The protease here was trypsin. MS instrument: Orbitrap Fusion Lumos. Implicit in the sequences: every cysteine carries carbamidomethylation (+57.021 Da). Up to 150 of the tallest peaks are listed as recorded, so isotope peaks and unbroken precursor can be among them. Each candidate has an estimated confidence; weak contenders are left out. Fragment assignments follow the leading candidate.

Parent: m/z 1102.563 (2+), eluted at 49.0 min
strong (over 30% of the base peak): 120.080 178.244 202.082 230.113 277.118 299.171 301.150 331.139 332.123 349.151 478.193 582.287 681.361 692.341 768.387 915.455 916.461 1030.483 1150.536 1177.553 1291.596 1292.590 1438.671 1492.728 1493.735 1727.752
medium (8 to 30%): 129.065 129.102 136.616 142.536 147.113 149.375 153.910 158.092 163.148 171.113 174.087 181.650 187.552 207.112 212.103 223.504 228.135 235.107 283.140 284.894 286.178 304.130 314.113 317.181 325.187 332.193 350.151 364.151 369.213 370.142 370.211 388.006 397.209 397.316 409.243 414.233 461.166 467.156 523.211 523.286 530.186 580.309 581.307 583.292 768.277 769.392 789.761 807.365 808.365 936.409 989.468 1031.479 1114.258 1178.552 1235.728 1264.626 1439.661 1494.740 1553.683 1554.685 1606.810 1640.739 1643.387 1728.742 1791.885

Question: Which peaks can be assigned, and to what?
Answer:
y1-18: 129.102
y1: 147.113
b2-18: 212.103
b2: 230.113
b3-18: 283.140
internal TAI: 286.178
internal AIN: 299.171
b3: 301.150
y3: 332.193
internal AINA: 370.211
b4-17: 397.209
b4: 414.233
b6-18: 581.307
b6-17: 582.287
b6-17 M+1: 583.292
y6: 692.341
y7: 807.365
y7 M+1: 808.365
y8: 936.409
y10: 1150.536
y14: 1492.728
y14 M+1: 1493.735
y14 M+2: 1494.740

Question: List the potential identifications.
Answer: QTAINAIGTALTIEDCTVNAK [0.99]